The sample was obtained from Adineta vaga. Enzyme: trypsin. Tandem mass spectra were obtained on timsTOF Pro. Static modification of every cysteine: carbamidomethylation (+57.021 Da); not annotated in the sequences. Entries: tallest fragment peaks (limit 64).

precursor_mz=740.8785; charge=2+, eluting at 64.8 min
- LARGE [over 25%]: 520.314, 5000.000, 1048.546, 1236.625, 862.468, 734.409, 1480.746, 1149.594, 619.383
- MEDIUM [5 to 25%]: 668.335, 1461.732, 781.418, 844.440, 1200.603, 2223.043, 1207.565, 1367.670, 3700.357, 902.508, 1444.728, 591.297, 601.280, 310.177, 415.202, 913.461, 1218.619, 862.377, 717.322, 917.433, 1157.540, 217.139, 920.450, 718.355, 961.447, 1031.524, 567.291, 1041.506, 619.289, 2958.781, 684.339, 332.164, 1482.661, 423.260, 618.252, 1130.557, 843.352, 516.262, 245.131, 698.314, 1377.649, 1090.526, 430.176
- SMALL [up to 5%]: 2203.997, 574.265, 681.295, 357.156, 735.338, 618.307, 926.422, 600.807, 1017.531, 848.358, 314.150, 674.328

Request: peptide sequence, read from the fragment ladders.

A neutral mass of 1479.742 Da follows from the precursor at m/z 740.8785 with charge 2+.

With water plus a proton (19.018) as the starting point, the y ladder from the C-terminus reads:
y2 310.177: +291.159 = a gap, perhaps K + Y
y3 423.260: +113.083 = L/I
y4 520.314: +97.054 = P
y5 619.383: +99.069 = V
y6 734.409: +115.026 = D
y7 862.468: +128.059 = Q
y8 1048.546: +186.078 = W
y9 1149.594: +101.048 = T
y10 1236.625: +87.031 = S
y11 1367.670: +131.045 = M
From the last y ion up to MH+: 113.08 = L/I

b series | from N-terminus | start H+ (1.007):
b2 245.131: +244.124 = a gap, perhaps F + P, or L/I + M
b3 332.164: +87.033 = S
b5 619.289: +287.125 = a gap, perhaps M + R, or T + W
b7 862.377: +243.088 = a gap, perhaps D + Q, or E + N, or G + W
b8 961.447: +99.070 = V

These steps get as far as LMSTWQDVPL<gap 291.159>, leaving the gaps open. Each L may be isoleucine.

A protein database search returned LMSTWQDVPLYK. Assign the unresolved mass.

Gap 291.159 -> YK (291.158)
The whole peptide comes to 1479.743 Da, against 1479.742 measured.

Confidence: 99%
Ions assigned:
- 217.139: a2
- 245.131: b2
- 310.177: y2
- 314.150: b3-H2O
- 332.164: b3
- 415.202: b4-H2O
- 423.260: y3
- 516.262: y8-NH3++
- 520.314: y4
- 591.297: a5
- 601.280: b5-H2O
- 619.289: b5
- 619.383: y5
- 684.339: y11++
- 734.409: y6
- 862.377: b7
- 862.468: y7
- 961.447: b8
- 1031.524: y8-NH3
- 1048.546: y8
- 1149.594: y9
- 1218.619: y10-H2O
- 1236.625: y10
- 1367.670: y11
- 1480.746: p
Probably mixed in: SSFDEMITGTSFR [z=2] - y5 567.291, y6 668.335, y7 781.418, y9 1041.506